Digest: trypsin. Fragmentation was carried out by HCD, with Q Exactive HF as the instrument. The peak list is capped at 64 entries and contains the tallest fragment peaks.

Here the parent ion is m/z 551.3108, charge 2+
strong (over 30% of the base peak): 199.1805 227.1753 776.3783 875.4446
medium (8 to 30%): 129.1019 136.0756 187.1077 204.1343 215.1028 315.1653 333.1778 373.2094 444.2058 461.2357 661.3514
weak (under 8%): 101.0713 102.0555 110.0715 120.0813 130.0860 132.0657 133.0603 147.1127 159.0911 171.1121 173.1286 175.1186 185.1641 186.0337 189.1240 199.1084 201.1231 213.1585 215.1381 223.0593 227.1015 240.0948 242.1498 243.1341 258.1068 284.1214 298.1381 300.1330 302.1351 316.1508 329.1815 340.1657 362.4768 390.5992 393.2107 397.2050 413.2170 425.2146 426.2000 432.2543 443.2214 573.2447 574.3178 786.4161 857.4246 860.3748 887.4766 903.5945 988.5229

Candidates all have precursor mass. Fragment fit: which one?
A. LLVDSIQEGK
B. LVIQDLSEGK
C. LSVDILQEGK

A fits best. The b and y ions that match come to 10 for A, 6 for B and 7 for C.

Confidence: 99%
Peak annotations:
101.0713: immonium Q
102.0555: immonium E
129.1019: y1-18
130.0860: y1-17
147.1127: y1
173.1286: int SI-28
185.1641: int LV-28
187.1077: y2-17
199.1805: a2
201.1231: int SI
204.1343: y2
213.1585: int LV
215.1028: int VD
227.1753: b2
242.1498: int IQ
258.1068: int QE
284.1214: int VDS-18
302.1351: int VDS
315.1653: y3-18
316.1508: y3-17
329.1815: int SIQ
333.1778: y3
443.2214: y4-18
444.2058: y4-17
461.2357: y4
574.3178: y5
661.3514: y6
776.3783: y7
875.4446: y8
988.5229: y9